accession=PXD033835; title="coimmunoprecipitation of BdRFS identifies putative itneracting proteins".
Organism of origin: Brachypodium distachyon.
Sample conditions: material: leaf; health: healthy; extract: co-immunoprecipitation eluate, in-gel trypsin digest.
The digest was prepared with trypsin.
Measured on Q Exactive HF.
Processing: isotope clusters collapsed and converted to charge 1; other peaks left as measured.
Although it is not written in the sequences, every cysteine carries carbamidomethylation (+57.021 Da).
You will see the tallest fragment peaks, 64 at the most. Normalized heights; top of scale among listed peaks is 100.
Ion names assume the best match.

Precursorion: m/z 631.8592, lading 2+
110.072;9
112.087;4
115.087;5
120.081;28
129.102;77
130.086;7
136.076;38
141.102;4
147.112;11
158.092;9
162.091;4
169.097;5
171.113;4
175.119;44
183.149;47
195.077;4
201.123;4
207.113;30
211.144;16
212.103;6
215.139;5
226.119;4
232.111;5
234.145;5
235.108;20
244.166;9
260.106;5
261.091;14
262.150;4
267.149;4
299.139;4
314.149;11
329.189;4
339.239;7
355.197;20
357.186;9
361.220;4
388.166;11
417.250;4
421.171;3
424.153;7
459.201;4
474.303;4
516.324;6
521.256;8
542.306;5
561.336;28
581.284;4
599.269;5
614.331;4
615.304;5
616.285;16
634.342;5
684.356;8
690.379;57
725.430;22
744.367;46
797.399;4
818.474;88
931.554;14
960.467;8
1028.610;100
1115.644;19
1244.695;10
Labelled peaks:
mz,ion
112.087,R-17 immonium
120.081,F immonium
158.092,y1-17
175.119,y1
183.149,int(PI-28)
201.123,int(SI)
207.113,a2
211.144,int(PI)
235.108,b2
262.150,y2
314.149,b3-18
339.239,int(PIK)
361.220,y3
474.303,y4
561.336,y5
690.379,y6
818.474,y7
931.554,y8
1028.610,y9
1115.644,y10
Putative peptide: FSPIKESIVSR
Confidence in the match: almost certain
Modified residues: none
Chemical formula: C57H95N15O17
Intensity explained: 55%
Backbone bonds with an ion: 10 of 10
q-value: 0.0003
Protein match: Thiamine thiazole synthase, chloroplastic (LOC100841709, I1GTU4)
Residues: 58-68
Observed mass: 1261.704 Da